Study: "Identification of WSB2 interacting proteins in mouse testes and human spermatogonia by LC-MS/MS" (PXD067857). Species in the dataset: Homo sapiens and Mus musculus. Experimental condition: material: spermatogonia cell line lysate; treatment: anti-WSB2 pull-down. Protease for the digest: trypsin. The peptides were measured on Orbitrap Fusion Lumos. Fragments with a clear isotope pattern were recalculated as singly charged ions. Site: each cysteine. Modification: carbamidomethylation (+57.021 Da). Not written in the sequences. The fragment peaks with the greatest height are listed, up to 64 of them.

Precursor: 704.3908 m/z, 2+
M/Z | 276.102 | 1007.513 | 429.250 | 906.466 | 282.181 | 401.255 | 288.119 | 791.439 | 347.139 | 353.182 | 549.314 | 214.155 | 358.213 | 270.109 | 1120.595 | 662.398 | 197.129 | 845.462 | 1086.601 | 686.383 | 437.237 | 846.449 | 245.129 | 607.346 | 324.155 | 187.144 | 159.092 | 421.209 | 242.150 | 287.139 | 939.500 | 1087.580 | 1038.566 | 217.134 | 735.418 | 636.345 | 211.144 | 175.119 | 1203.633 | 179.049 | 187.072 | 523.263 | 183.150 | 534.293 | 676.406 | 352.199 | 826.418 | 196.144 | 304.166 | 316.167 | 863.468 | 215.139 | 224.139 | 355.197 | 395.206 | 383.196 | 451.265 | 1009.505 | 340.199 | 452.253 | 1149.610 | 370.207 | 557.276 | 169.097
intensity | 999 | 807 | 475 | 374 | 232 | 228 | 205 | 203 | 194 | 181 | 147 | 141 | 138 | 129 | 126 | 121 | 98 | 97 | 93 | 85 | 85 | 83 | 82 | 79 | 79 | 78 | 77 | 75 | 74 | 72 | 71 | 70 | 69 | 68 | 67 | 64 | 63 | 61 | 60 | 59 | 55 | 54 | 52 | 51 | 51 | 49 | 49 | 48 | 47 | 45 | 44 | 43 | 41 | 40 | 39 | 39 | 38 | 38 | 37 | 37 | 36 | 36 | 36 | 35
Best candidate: QIQVLSGHLQWV
Assignment confidence: near certain
Competing matches: -
PTMs: none
Chemical formula: C65H102N18O17
Error: +0.0 ppm
Share of listed intensity explained: 18%
Cleavages seen: 6 of 11
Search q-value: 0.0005
Peptide ends: one end was not made by the enzyme
Residues whose order the peaks leave open: Q1-I2, S6-H8, L9-Q10, W11-V12
Interpreted peaks:
y2: 304.17
y7: 826.42
y8: 939.50
y9: 1038.57
b2: 242.15
b3: 370.21
b8: 863.47
y10-17: 1149.61
b2-18: 224.14
b3-18: 352.20
b3-17: 353.18
b4-18: 451.27
b4-17: 452.25
b8-18: 845.46
b8-17: 846.45
b10-18: 1086.60
b10-17: 1087.58
a2: 214.16
immonium W: 159.09